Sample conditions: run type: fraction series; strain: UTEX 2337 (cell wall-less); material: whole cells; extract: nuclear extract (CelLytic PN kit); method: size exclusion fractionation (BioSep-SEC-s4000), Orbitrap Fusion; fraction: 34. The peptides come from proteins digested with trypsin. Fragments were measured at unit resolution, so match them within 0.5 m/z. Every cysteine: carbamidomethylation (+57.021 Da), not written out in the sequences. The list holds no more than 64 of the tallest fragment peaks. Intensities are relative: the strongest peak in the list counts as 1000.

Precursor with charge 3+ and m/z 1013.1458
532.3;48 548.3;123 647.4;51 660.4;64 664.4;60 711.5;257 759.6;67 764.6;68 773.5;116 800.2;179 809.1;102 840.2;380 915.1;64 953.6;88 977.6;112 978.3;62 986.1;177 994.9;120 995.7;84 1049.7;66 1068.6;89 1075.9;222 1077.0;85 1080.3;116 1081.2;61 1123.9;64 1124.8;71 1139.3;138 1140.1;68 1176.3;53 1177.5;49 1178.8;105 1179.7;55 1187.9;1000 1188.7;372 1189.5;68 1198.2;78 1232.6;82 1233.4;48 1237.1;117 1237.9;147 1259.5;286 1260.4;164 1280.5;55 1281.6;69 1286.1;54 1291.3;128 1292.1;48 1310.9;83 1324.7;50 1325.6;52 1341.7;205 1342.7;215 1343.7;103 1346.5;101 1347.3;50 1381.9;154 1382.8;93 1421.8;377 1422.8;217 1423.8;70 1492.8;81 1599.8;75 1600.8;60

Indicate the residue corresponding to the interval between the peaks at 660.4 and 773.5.
gap=113.1; residue=leucine or isoleucine (L/I); residue mass=113.1

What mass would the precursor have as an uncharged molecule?
3036.416 Da, where the mass equals 3 times (m/z − 1.00728).

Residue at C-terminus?
R (arginine).

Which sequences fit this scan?
QFAAM(ox)VPPQHAGFFAPCDYLLQAAASGR
Certainty: 0.99

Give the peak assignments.
1187.9 = y22²⁺; 1421.8 = y13; 711.5 = y13²⁺; 1422.8 = y13 isotope; 800.2 = b15-H2O²⁺; 986.1 = b18-H2O²⁺; 1381.9 = y26²⁺; 1139.3 = y21²⁺; 548.3 = b5-NH3; 994.9 = b18²⁺; 1237.1 = y23²⁺; 773.5 = y8; 1178.8 = y22-H2O²⁺; 809.1 = b15²⁺; 1346.5 = y25²⁺; 1310.9 = y24²⁺; 1492.8 = y14; 1599.8 = b15-NH3; 764.6 = b14-H2O²⁺; 1049.7 = y10; 660.4 = y7; 1600.8 = b15-NH3 isotope; 664.4 = b6; 647.4 = b6-NH3; 532.3 = y6

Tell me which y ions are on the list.
y6, y7, y8, y10, y13, y14, y21, y22, y23, y24, y25 and y26.